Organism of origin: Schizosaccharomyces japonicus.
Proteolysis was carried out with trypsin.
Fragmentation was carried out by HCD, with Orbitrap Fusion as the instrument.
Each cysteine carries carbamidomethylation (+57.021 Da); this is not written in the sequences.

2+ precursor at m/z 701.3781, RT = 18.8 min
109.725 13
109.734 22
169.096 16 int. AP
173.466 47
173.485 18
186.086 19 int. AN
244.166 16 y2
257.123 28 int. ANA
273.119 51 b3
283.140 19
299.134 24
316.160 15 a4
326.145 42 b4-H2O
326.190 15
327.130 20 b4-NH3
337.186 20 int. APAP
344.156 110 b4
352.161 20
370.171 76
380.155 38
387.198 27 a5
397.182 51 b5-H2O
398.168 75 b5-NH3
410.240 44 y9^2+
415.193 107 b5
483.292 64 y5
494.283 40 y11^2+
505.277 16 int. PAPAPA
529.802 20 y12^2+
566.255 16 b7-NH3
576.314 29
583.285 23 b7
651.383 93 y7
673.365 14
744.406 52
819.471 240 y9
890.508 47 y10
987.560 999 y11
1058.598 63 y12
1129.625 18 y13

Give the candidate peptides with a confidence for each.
{"SANAAPAPAPAPAAPK": "near certain"}

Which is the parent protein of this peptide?
Translation initiation factor eIF4G (tif471, B6JZC5), residues 130 to 145.

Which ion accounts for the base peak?
At m/z 987.560 the ion is y11, which denotes the last 11 residues (PAPAPAPAAPK), charge 1+.